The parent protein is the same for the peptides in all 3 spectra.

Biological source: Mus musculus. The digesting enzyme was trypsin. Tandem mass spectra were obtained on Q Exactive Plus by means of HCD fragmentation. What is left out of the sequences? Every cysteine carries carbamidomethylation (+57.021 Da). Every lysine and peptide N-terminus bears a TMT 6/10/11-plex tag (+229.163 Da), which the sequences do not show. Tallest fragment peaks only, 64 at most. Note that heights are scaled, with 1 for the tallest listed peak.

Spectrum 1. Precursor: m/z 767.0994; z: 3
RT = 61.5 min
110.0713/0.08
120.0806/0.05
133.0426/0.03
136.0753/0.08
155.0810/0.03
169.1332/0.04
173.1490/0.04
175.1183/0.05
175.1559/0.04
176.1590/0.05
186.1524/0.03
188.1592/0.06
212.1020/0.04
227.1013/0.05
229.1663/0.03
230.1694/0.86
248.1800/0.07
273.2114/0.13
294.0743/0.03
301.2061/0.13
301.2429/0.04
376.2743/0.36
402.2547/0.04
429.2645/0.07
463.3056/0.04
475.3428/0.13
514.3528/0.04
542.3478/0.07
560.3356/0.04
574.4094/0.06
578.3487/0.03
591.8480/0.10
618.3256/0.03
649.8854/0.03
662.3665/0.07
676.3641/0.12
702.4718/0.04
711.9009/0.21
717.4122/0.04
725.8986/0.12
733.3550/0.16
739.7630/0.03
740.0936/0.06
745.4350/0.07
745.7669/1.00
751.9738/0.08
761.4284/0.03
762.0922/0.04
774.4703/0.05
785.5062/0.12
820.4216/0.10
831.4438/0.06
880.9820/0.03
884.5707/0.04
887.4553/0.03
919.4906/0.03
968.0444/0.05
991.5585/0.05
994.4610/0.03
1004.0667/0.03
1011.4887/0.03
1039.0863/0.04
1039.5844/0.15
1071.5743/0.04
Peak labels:
mz,ion
376.2743,y1 +K
475.3428,y2 +V
574.4094,y3 +V
702.4718,y4 +Q
301.2061,b1 +A
402.2547,b2 +T
618.3256,b4 +SE
733.3550,b5 +D
994.4610,b7 +FN
676.3641,b8^2+ +K
725.8986,b9^2+ +V
785.5062,y5-CH4SO
884.5707,y6-CH4SO
273.2114,a1
745.7669,precursor-CH4SO^3+
761.4284,precursor-NH3^3+
120.0806,imm F
230.1694,tag ion
Peptide call: ATSEDFNKVM[+15.9949]QVVK
Confidence in the match: 0.99
Also possible: none close

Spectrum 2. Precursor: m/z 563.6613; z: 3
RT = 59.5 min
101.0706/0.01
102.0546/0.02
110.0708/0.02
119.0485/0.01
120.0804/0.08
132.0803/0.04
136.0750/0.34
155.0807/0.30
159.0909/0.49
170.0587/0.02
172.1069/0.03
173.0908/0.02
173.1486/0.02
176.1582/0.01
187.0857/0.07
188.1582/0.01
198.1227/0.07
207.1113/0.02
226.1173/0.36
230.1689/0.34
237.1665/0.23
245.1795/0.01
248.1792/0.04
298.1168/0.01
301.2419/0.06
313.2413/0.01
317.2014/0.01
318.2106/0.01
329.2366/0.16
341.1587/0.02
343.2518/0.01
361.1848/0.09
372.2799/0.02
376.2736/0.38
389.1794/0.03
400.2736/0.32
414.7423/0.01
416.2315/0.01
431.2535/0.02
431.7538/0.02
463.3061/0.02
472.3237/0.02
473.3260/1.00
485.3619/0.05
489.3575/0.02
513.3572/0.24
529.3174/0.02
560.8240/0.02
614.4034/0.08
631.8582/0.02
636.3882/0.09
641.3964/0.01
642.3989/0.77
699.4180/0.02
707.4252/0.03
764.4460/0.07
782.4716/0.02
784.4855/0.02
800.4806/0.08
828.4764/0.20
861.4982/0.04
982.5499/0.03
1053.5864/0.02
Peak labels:
mz,ion
376.2736,y1 +K
473.3260,y2 +P
237.1665,y2^2+
636.3882,y3 +Y
707.4252,y4 +A
764.4460,y5 +G
861.4982,y6 +P
431.2535,y6^2+
329.2366,b1 +V
400.2736,b2 +A
513.3572,b3 +I
642.3989,b4 +E
828.4764,b5 +W
982.5499,b7 +PG
1053.5864,b8 +A
301.2419,a1
372.2799,a2
485.3619,a3
614.4034,a4
800.4806,a5
155.0807,int. PG
226.1173,int. PGA
341.1587,int. WPG
389.1794,int. PGAY
102.0546,imm E
136.0750,imm Y
159.0909,imm W
230.1689,tag ion
431.7538,y6^2+ iso1
Peptide call: VAIEWPGAYPK
Confidence in the match: 0.99
Also possible: none close

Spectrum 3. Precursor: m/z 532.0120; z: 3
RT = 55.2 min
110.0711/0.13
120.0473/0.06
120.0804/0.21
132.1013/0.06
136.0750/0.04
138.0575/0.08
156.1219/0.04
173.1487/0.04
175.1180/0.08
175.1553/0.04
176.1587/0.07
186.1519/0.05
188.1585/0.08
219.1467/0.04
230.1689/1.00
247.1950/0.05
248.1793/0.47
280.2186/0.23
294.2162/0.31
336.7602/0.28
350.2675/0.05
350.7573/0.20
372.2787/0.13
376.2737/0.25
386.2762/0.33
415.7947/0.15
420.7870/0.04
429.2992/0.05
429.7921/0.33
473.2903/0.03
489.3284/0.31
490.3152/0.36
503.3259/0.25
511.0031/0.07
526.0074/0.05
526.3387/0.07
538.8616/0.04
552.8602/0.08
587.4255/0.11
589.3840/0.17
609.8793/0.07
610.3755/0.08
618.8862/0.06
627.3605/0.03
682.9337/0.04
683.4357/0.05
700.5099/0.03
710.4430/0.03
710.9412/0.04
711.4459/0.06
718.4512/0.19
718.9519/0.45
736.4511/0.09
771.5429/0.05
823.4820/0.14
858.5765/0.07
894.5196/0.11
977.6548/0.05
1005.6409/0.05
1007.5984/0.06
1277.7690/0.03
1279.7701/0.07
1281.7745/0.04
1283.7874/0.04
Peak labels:
mz,ion
376.2737,y1 +K
490.3152,y2 +N
589.3840,y3 +V
736.4511,y4 +F
823.4820,y5 +S
894.5196,y6 +A
1007.5984,y7 +I
587.4255,b1 +K
294.2162,b1^2+
700.5099,b2 +I
350.7573,b2^2+
771.5429,b3 +A
386.2762,b3^2+
858.5765,b4 +S
429.7921,b4^2+
1005.6409,b5 +F
503.3259,b5^2+
552.8602,b6^2+ +V
609.8793,b7^2+ +N
473.2903,y2-NH3
420.7870,b4-H2O^2+
977.6548,a5
526.0074,precursor-H2O^3+
526.3387,precursor-NH3^3+
120.0804,imm F
230.1689,tag ion
610.3755,b7^2+ iso1
Peptide call: KIASFVNK
Confidence in the match: 0.99
Also possible: none close

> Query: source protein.
Engulfment and cell motility protein 1 (Elmo1, Q8BPU7).

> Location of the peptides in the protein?
VAIEWPGAYPK (10-20), KIASFVNK (183-190), ATSEDFNKVMQVVK (472-485).

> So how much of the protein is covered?
The covered part amounts to 33 of 727 residues (5%).